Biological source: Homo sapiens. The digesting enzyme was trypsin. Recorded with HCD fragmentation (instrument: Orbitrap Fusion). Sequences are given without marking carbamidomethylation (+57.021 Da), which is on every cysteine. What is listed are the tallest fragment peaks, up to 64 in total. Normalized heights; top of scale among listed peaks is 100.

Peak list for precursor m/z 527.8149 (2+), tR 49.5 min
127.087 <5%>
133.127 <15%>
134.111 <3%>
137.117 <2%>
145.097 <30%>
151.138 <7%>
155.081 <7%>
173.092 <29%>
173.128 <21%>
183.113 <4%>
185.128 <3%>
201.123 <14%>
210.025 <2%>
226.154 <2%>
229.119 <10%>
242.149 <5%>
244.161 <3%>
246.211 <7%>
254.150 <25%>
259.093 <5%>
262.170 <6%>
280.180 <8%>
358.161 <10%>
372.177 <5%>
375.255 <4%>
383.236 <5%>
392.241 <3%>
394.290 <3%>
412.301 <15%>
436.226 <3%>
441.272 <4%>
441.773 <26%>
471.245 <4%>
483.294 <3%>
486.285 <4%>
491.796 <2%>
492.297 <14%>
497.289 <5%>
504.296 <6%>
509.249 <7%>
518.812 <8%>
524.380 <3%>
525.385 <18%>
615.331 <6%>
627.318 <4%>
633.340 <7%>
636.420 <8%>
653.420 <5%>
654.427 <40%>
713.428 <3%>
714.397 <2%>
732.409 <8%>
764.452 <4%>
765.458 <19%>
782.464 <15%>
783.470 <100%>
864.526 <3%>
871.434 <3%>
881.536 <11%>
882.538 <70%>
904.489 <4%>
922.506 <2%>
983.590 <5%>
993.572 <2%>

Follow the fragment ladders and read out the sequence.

Charge 2+ and m/z 527.8149 put the neutral mass of the precursor at 1053.615 Da.

y series from the C-terminal end, starting value H2O + H+ (19.018):
y1 151.138: +132.120 = K(+4.03)
y2 280.180: +129.042 = E
y3 412.301: +132.121 = K(+4.03)
y4 525.385: +113.084 = L/I
y5 654.427: +129.042 = E
y6 783.470: +129.043 = E
y7 882.538: +99.068 = V
y8 983.590: +101.052 = T
Spacing between the final y ion and MH+: 71.03 = A

Series: b; read from: N-terminus; start: a proton (1.007):
b2 173.092: +172.085 = a gap (could be A + T, in either order)
b? 904.489: +731.397 = a gap of unknown composition
What is left from the last b ion to MH+ less water: 132.12 = K(+4.03)

ATVEELK[+4.0251]EK[+4.0251] is the matched peptide, and its calculated mass is 1053.616 Da. The ladders do not distinguish L from I.

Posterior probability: 0.99
Annotation: 133.127 (y1-H2O+), 134.111 (y1-NH3+), 145.097 (a2+), 151.138 (y1+), 155.081 (b2-H2O+), 173.092 (b2+), 173.128 (internal TV-CO), 183.113 (internal TV-H2O), 201.123 (internal TV), 229.119 (internal VE), 246.211 (internal LK[+4.0251]), 254.150 (b3-H2O+), 259.093 (internal EE), 262.170 (y2-H2O+), 280.180 (y2+), 358.161 (internal VEE), 372.177 (internal EEL), 375.255 (internal ELK[+4.0251]), 383.236 (y6-H2O++), 392.241 (y6++), 394.290 (y3-H2O+), 412.301 (y3+), 441.773 (y7++), 471.245 (internal VEEL), 483.294 (y8-H2O++), 492.297 (y8++), 504.296 (internal EELK[+4.0251]), 518.812 (parent-H2O++), 525.385 (y4+), 636.420 (y5-H2O+), 654.427 (y5+), 765.458 (y6-H2O+), 783.470 (y6+), 864.526 (y7-H2O+), 882.538 (y7+), 904.489 (b8+), 983.590 (y8+)